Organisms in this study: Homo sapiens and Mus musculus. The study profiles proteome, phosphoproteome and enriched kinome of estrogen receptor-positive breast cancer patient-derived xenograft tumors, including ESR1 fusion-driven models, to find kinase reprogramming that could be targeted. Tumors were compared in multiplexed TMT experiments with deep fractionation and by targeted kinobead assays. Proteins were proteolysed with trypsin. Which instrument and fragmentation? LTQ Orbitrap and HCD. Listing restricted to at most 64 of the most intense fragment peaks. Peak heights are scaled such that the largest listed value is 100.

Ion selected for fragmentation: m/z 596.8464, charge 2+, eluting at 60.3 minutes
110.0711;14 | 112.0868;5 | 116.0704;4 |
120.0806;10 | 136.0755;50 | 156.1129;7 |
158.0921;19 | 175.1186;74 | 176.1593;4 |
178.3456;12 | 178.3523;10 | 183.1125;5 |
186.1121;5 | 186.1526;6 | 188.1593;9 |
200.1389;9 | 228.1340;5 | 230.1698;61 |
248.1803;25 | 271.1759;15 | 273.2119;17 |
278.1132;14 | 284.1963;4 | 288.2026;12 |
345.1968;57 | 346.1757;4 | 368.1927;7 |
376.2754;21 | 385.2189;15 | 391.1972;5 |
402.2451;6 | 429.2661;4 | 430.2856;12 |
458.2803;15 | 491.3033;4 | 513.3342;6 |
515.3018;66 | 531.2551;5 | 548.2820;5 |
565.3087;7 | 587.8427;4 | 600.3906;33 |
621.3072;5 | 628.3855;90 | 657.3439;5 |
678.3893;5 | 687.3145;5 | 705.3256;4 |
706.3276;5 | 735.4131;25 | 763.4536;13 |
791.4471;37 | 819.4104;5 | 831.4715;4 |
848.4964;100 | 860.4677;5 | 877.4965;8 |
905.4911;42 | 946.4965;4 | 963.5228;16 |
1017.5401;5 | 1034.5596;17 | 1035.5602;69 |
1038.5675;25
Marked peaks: 175.1186 [y1], 288.2026 [y2], 402.2451 [y3], 565.3087 [y4], 678.3893 [y5], 735.4131 [y6], 848.4964 [y7], 345.1968 [b1], 458.2803 [b2], 515.3018 [b3], 628.3855 [b4], 791.4471 [b5], 905.4911 [b6], 158.0921 [y1-NH3], 271.1759 [y2-NH3], 385.2189 [y3-NH3], 548.2820 [y4-NH3], 831.4715 [y7-NH3], 430.2856 [a2], 600.3906 [a4], 763.4536 [a5], 877.4965 [a6], 587.8427 [prec-H2O^2], 200.1389 [NL-CO internal], 228.1340 [NL internal], 278.1132 [YN internal], 284.1963 [IGL internal], 391.1972 [LYN internal], 112.0868 [Imm-R-NH3], 136.0755 [Imm-Y], 230.1698 [intact tag]
Possible peptides:
#1 [TMT6plex]-DIGLYNLR (prob. 0.99)
Molecular formula: C51[13C]4H90N13[15N]O15
Intensity explained: 70%
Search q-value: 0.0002